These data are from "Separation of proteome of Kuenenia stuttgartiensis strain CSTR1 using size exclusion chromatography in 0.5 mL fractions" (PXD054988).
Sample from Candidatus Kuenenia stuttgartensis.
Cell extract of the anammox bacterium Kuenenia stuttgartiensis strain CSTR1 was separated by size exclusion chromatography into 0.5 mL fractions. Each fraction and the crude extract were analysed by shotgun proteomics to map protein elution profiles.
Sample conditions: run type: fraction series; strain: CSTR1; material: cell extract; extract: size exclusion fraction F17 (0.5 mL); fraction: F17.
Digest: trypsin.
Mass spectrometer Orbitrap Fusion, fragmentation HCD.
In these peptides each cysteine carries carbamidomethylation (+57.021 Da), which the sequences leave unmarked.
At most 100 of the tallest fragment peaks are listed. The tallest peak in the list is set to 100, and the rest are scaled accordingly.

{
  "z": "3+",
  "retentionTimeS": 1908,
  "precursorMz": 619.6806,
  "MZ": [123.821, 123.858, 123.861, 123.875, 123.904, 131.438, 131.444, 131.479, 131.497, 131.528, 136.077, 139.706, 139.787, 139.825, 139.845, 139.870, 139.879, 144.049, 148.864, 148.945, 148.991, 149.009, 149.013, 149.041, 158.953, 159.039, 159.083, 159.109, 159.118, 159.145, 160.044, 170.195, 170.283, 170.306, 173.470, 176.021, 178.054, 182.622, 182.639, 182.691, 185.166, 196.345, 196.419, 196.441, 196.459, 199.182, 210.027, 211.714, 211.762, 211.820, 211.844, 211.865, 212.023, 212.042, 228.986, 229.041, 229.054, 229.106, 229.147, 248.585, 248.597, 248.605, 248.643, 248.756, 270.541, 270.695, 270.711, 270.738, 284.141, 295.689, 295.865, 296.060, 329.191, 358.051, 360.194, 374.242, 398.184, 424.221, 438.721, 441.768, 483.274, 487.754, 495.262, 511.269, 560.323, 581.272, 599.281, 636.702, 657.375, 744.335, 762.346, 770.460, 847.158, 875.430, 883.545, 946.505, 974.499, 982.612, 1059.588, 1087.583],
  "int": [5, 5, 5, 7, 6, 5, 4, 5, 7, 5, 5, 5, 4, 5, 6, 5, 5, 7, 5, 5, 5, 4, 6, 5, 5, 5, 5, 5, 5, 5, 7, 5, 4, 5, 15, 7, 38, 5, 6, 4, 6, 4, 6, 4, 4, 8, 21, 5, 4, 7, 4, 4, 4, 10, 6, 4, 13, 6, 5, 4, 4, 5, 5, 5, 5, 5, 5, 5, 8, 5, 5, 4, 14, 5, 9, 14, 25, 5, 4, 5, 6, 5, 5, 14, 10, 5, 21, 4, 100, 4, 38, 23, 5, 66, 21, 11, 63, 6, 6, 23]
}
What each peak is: y5 (657.375), b7 (875.430), b8 (974.499), b6 (762.346), internal PWN (398.184), b9 (1087.583), y6 (770.460), y7 (883.545), b5 (599.281), internal LPWN (511.269), y5++ (329.191), y3 (374.242), a8 (946.505), y4 (560.323), internal PW (284.141), y8 (982.612), a9 (1059.588), imm Y (136.077), b8++ (487.754), b5-H2O (581.272), b6-H2O (744.335)
Candidate: ETRPDYLVILPWNLK, high, 99%
Elemental formula: C88H137N21O23 | Bonds covered: 8 of 14 | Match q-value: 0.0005 | From protein: Putative C-methyltransferase NovU (KsCSTR_34760, Q1Q6Y1) | Location: 369-383 | Taxon: Kuenenia stuttgartiensis | Order taken from the database: E1-D5, N13-K15